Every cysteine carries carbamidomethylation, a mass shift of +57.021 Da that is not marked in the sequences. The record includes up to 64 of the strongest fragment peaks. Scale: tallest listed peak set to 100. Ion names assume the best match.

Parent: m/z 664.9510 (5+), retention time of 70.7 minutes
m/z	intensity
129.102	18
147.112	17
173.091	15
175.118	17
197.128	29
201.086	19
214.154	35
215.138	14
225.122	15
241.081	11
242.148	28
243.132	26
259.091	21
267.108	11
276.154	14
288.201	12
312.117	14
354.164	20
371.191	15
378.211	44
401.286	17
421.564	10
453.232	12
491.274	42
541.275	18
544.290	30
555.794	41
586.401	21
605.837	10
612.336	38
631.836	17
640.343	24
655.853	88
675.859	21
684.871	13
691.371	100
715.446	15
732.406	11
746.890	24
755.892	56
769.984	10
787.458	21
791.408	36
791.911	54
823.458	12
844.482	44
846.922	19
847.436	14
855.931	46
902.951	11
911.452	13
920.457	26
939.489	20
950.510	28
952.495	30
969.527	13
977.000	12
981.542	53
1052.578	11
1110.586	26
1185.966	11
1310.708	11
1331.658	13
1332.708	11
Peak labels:
173.091 → internal-EA-CO
175.118 → y(1)
201.086 → internal-EA
214.154 → a(2)
215.138 → internal-LE-CO
225.122 → b(2)-NH3
241.081 → internal-EE-H2O
242.148 → b(2)
243.132 → internal-LE
259.091 → internal-EE
267.108 → internal-EH
288.201 → y(2)
354.164 → b(3)-NH3
371.191 → b(3)
401.286 → y(3)
453.232 → b(4)-NH3
491.274 → y(8)++
555.794 → y(9)++
586.401 → y(5)
605.837 → b(10)++
612.336 → y(10)++
640.343 → b(11)-H2O++
655.853 → y(11)++
675.859 → b(12)-H2O++
684.871 → b(12)++
691.371 → y(12)++
715.446 → y(6)
732.406 → b(13)-H2O++
746.890 → y(13)-H2O++
755.892 → y(13)++
791.408 → y(14)++
791.911 → y(14)++ M+1
823.458 → b(7)-NH3
844.482 → y(7)
846.922 → y(15)-H2O++
855.931 → y(15)++
911.452 → y(16)-H2O++
920.457 → y(16)++
952.495 → b(8)-NH3
969.527 → b(8)
977.000 → y(17)++
981.542 → y(8)
1110.586 → y(9)
1310.708 → y(11)
First choice: QLEVEKLELQSALEEAEASLEHEEGKILR
Confidence: 0.99
Modified residues: none
Chemical formula: C143H238N38O52
Explained intensity: 77%
Cleavages seen: 20 of 28
Source protein: Myosin-6 (MYH6, P13533)
Protein positions: 1534-1562
Observed mass: 3319.719 Da

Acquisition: Sample origin: Homo sapiens. Experimental condition: clinical group: histologically normal; time: fetal; material: heart; extract: basic reversed-phase peptide fractionation; method: basic reversed-phase fractionation, LTQ Orbitrap Elite; fraction: 18. Enzyme used for proteolysis: trypsin. Ion dissociation was performed by HCD.